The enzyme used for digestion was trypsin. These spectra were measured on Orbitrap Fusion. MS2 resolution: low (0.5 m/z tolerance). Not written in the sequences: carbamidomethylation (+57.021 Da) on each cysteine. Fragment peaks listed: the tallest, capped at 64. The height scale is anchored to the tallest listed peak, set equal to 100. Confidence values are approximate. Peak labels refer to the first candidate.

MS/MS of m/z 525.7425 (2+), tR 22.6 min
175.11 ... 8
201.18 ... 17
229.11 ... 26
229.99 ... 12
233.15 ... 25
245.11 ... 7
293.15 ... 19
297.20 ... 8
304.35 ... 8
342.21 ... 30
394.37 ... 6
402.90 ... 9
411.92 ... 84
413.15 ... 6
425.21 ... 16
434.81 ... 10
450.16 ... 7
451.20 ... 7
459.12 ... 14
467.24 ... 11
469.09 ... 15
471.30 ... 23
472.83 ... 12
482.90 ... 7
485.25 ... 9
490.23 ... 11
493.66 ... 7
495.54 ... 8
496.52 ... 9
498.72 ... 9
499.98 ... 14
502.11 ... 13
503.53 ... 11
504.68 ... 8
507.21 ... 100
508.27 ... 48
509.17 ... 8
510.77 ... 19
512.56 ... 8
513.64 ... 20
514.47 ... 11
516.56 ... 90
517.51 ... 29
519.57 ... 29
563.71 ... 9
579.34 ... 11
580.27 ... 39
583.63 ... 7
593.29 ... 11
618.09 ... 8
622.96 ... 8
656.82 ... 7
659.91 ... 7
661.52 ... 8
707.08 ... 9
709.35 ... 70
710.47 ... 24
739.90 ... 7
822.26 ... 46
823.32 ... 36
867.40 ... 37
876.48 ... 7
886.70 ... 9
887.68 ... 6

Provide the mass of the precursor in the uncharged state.
M = (m/z − 1.00728) × 2 = 1049.470 Da.

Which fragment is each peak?
- 175.11: y1
- 201.18: a2
- 229.11: b2
- 304.35: y2
- 342.21: b3
- 411.92: y6 2+
- 451.20: y3
- 471.30: b4
- 516.56: precursor-H2O 2+
- 580.27: y4
- 709.35: y5
- 710.47: y5 M+1
- 822.26: y6
- 876.48: b7

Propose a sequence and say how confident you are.
* DLLEEM[Oxidation]ER: 0.99

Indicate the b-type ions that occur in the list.
b2, b3, b4 and b7.

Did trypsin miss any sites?
None were missed.